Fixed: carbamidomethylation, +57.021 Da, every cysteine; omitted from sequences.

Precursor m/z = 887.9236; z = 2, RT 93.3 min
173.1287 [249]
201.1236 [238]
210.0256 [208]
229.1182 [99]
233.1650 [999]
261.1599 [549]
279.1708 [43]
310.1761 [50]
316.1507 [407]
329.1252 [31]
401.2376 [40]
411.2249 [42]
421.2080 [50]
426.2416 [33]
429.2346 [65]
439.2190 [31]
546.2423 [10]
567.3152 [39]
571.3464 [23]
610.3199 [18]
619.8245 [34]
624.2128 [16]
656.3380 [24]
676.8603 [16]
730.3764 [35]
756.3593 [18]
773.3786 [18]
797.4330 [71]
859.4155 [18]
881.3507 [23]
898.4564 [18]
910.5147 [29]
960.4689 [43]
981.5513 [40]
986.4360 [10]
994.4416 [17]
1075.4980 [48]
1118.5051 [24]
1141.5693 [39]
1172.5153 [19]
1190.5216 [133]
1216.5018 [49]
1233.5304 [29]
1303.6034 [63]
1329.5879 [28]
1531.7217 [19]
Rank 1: no peptide assigned

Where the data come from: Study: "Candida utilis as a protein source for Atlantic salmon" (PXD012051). Material from Salmo salar was analysed. Experimental condition: material: blood plasma. The sample was digested using trypsin. The spectra were recorded on Q Exactive.